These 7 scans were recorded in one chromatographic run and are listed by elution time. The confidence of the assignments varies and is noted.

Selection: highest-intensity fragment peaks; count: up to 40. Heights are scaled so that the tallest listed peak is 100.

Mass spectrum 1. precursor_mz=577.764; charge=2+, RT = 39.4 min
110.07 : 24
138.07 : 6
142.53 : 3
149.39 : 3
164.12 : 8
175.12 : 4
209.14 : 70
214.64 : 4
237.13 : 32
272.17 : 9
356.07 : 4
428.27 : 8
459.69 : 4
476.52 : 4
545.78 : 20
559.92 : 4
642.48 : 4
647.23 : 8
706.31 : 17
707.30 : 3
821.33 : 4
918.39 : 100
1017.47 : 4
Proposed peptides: {"HVPDSEW[Dioxidation]PR": "85%"}
Explained intensity: 78% | Cleavages seen: 6 of 8
Peak identities: 175.12 = y1, 272.17 = y2, 706.31 = y5, 821.33 = y6, 918.39 = y7, 1017.47 = y8, 237.13 = b2, 209.14 = a2, 647.23 = int(PDSEW[Dioxidation]), 110.07 = imm(H)

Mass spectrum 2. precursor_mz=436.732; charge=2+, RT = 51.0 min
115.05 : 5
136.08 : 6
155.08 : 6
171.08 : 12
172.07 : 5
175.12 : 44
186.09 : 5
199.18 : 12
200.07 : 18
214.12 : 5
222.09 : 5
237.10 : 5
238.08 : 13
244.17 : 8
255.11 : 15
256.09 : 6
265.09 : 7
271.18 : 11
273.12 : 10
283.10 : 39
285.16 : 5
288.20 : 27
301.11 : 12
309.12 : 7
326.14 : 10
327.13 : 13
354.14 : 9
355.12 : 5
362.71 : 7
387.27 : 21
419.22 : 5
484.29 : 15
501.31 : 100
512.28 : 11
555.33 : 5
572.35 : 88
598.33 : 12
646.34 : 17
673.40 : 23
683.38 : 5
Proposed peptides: {"[Formyl]-GNTANVLR": "45%", "[Formyl]-GNTANVIR": "45%"}
The sequence fits with Ile and with Leu.
Peak identities for the first candidate: 175.12 = y1, 288.20 = y2, 387.27 = y3, 501.31 = y4, 572.35 = y5, 673.40 = y6, 200.07 = b2, 301.11 = b3, 271.18 = y2-NH3, 484.29 = y4-NH3, 555.33 = y5-NH3, 283.10 = b3-H2O, 354.14 = b4-H2O, 355.12 = b4-NH3, 172.07 = a2, 273.12 = a3, 186.09 = int(AN), 214.12 = int(NV), 285.16 = int(ANV)

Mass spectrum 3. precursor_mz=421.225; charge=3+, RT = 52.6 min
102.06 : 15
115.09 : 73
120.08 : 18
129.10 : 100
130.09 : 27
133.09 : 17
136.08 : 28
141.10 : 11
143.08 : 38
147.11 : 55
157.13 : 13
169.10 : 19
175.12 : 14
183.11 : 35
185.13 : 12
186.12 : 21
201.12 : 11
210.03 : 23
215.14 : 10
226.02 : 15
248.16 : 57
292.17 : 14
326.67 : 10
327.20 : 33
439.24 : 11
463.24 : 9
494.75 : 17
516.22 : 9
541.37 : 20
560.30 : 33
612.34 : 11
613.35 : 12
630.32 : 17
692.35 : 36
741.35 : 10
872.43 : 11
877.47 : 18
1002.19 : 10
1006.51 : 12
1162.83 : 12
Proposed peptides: {"AALEK[Carbamidomethyl]SLEDTK": "75%"}
Peak identities: 147.11 = y1, 248.16 = y2, 692.35 = y6, 877.47 = y7, 439.24 = y7++, 1006.51 = y8, 560.30 = y9++, 143.08 = b2, 129.10 = y1-H2O, 130.09 = y1-NH3, 494.75 = y8-H2O++, 115.09 = a2, 157.13 = int(AL-CO), 183.11 = int(SL-H2O), 185.13 = int(AL), 201.12 = int(SL), 102.06 = imm(E)

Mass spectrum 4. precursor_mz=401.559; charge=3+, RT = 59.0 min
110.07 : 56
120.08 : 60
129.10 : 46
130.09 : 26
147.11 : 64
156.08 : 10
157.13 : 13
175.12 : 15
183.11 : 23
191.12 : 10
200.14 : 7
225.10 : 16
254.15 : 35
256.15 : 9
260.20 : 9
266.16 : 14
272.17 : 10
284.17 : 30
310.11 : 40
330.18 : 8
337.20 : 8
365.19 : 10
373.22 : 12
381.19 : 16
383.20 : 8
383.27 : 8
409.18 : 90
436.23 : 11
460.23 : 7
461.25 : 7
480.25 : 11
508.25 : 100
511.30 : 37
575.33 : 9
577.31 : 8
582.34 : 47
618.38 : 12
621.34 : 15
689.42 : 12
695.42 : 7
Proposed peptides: {"[Formyl]-SHGVVIAGGIHK": "75%"}
Peak identities: 147.11 = y1, 284.17 = y2, 511.30 = y5, 256.15 = y5++, 582.34 = y6, 695.42 = y7, 310.11 = b3, 409.18 = b4, 508.25 = b5, 621.34 = b6, 129.10 = y1-H2O, 130.09 = y1-NH3, 266.16 = y2-H2O, 225.10 = a2, 381.19 = a4, 480.25 = a5, 365.19 = int(GGIH), 383.27 = int(VVIA), 110.07 = imm(H)

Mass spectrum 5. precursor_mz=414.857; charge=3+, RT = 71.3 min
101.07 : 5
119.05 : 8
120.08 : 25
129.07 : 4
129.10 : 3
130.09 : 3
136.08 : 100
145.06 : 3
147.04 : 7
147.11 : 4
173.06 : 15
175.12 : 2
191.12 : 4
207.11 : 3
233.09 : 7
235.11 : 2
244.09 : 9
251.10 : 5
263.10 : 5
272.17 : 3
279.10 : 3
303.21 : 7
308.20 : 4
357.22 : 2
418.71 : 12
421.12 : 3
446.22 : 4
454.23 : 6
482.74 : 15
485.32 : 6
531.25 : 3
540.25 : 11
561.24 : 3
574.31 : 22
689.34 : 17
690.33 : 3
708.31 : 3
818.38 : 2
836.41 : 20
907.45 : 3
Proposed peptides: {"YDQFEFEHK": "90%"}
Explained intensity: 64% | Cleavages seen: 6 of 8
Peak identities: 147.11 = y1, 207.11 = y3++, 689.34 = y5, 836.41 = y6, 418.71 = y6++, 482.74 = y7++, 540.25 = y8++, 279.10 = b2, 129.10 = y1-H2O, 130.09 = y1-NH3, 818.38 = y6-H2O, 531.25 = y8-H2O++, 251.10 = a2, 101.07 = imm(Q), 120.08 = imm(F), 136.08 = imm(Y)

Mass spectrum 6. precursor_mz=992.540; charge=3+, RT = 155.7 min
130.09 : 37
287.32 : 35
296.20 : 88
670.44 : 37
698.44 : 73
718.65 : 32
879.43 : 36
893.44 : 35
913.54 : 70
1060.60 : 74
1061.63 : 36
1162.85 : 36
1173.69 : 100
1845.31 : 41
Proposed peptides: {"LSLFPEIISGASAGAC[Carbamidomethyl]QVIFTNPLEIVK as its M+1 isotope": "60%"}
Peak identities: 698.44 = y6, 1060.60 = y9, 1173.69 = y10, 913.54 = b8, 130.09 = y1-NH3, 296.20 = b3-H2O

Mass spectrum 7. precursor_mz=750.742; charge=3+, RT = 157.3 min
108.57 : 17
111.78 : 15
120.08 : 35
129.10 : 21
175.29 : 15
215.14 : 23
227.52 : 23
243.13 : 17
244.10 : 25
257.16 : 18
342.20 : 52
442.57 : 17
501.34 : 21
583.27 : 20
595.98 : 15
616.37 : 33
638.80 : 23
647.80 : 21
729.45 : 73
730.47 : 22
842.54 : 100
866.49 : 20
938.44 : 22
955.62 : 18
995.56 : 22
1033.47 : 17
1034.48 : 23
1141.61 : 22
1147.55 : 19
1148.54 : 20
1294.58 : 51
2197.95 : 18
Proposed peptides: {"ELNSIHDELNEIIIDLLQK as its M+1 isotope": "90%"}
Explained intensity: 67% | Cleavages seen: 8 of 18
Peak identities: 501.34 = y4, 616.37 = y5, 729.45 = y6, 842.54 = y7, 955.62 = y8, 243.13 = b2, 938.44 = b8, 583.27 = b10++, 1294.58 = b11, 647.80 = b11++, 129.10 = y1-H2O, 257.16 = y2-H2O, 1034.48 = b9-NH3, 1147.55 = b10-H2O, 1148.54 = b10-NH3, 638.80 = b11-H2O++, 215.14 = a2, 342.20 = int(IID)

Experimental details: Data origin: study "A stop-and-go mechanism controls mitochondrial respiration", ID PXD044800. The sample material stems from Saccharomyces cerevisiae. Sample details: material: mitochondria. Peptides were produced with trypsin as the protease. Which instrument? Orbitrap Exploris 480.